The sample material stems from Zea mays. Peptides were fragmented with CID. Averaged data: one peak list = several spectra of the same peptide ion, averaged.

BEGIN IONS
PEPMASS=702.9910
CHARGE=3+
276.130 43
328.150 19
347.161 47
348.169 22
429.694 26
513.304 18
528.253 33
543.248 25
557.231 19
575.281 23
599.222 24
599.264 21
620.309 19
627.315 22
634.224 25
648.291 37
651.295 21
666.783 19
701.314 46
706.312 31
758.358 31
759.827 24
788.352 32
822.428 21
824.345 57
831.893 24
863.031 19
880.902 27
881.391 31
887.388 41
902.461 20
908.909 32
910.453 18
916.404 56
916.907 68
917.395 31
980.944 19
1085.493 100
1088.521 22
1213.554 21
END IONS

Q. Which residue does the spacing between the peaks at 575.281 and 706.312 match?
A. Gap 131.031: methionine (M), residue mass 131.040.

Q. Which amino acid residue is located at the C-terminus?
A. Arginine, symbol R.

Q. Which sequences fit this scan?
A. FQALDMTSQPTEMVTDHR
Probability correct: 99%
Alternatives: none

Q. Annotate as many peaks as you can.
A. 1085.493: y9; 916.907: y16(2+) iso1; 824.345: y14(2+); 916.404: y16(2+); 347.161: b3; 701.314: y12(2+); 276.130: b2; 887.388: y7; 528.253: y4; 758.358: y6; 706.312: b6; 917.395: y16(2+) iso2; 881.391: y15(2+) iso1; 880.902: y15(2+); 543.248: y9(2+); 575.281: b5; 348.169: b3 iso1; 627.315: y5; 1213.554: y10; 328.150: int. PTE

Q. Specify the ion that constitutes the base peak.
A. The m/z 1085.493 peak is y9, meaning the last 9 residues (PTEMVTDHR), charge 1+.